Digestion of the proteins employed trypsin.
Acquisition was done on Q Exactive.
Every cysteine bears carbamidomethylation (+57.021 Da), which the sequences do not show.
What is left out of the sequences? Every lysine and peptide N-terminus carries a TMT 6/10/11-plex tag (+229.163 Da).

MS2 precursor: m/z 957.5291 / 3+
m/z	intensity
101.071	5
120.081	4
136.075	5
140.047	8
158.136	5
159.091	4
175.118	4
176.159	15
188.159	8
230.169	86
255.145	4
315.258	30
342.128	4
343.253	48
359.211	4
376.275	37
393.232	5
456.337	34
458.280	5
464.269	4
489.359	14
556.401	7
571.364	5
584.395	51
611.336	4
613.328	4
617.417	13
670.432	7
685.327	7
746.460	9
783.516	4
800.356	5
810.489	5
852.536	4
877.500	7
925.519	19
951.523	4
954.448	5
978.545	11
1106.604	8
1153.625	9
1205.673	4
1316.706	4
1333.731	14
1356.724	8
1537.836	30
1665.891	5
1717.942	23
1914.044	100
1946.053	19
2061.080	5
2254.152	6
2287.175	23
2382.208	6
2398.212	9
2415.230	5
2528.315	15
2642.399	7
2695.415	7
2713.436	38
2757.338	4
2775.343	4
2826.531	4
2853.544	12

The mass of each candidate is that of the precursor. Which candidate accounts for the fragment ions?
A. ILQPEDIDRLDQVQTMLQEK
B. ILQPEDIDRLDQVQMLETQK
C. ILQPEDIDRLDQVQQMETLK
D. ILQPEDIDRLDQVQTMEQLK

Choice D, ILQPEDIDRLDQVQTMEQLK.

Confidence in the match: 0.99
Identified fragments: 101.071 immonium Q; 230.169 intact tag; 315.258 a(1)+; 342.128 internal PED; 343.253 b(1)+; 376.275 y(1)+; 456.337 b(2)+; 489.359 y(2)+; 556.401 a(3)+; 584.395 b(3)+; 617.417 y(3)+; 746.460 y(4)+; 810.489 b(5)+; 877.500 y(5)+; 925.519 b(6)+; 951.523 p-H2O+++; 978.545 y(6)+; 1106.604 y(7)+; 1153.625 b(8)+; 1205.673 y(8)+; 1316.706 y(9)-NH3+; 1333.731 y(9)+; 1537.836 b(11)+; 1665.891 b(12)+; 1717.942 y(12)+; 1946.053 y(14)+; 2061.080 y(15)+; 2254.152 b(17)+; 2287.175 y(17)+; 2382.208 b(18)+; 2398.212 y(18)-NH3+; 2415.230 y(18)+; 2528.315 y(19)+